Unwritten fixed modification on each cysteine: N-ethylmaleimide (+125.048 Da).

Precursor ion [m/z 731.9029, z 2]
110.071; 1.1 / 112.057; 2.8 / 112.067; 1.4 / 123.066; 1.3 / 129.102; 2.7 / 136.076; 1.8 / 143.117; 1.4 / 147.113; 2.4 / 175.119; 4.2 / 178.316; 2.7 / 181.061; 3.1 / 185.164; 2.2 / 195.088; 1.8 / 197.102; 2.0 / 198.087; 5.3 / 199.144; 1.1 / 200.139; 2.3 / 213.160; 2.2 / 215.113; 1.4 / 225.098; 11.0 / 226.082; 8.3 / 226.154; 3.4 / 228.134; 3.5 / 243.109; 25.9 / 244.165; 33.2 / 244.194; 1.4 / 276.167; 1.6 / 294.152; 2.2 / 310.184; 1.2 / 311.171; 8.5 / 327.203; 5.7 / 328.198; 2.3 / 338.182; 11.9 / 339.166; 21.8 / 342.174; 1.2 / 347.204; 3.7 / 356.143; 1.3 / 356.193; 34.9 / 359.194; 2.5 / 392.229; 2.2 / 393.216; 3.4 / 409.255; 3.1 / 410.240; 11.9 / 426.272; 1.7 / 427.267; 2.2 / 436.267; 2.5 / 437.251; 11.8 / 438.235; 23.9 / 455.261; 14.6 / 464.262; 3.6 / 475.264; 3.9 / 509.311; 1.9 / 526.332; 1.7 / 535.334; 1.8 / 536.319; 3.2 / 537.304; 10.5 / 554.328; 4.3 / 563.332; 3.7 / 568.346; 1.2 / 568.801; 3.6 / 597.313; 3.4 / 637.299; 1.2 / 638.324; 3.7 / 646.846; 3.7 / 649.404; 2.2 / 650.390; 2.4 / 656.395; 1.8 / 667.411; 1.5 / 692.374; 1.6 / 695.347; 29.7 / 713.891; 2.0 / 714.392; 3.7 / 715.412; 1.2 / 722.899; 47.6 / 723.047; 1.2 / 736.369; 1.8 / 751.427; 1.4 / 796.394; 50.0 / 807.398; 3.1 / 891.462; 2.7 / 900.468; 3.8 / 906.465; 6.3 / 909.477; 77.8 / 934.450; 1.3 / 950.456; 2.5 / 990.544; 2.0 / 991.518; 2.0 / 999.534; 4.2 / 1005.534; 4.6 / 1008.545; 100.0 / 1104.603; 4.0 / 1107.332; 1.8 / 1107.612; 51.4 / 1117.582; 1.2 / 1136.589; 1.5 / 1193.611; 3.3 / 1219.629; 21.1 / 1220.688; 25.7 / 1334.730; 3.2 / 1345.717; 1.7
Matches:
1. QNLVVLTGYQATR - 0.99
Formula: C64H107N19O20 | Calculated mass: 1461.7940 Da | Mass error: -1.9 ppm | Matched intensity: 75% | Residues whose order the peaks leave open: none
Assignments: 175.12 y1; 276.17 y2; 347.20 y3; 475.26 y4; 638.32 y5; 695.35 y6; 796.39 y7; 909.48 y8; 1008.55 y9; 1107.61 y10; 1220.69 y11; 1334.73 y12; 243.11 b2; 356.19 b3; 455.26 b4; 554.33 b5; 667.41 b6; 891.46 y8-18; 990.54 y9-18; 991.52 y9-17; 225.10 b2-18; 226.08 b2-17; 338.18 b3-18; 339.17 b3-17; 437.25 b4-18; 438.24 b4-17; 536.32 b5-18; 537.30 b5-17; 649.40 b6-18; 650.39 b6-17; 751.43 b7-17; 215.11 a2; 328.20 a3; 427.27 a4; 526.33 a5; 722.90 parent-18^2+; 185.16 internal-LV-28; 199.14 internal-VV; 200.14 internal-NL-28; 213.16 internal-LV; 228.13 internal-NL; 327.20 internal-NLV; 426.27 internal-NLVV; 136.08 imm Y

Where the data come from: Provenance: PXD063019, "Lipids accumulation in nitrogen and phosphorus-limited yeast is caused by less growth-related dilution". The study covers Yarrowia lipolytica and Rhodotorula toruloides. The sample: strain: IFO0880; material: cells; method: label-free data-dependent acquisition, Orbitrap Fusion Lumos. The peptides result from digestion with trypsin. Fragmentation was carried out by HCD.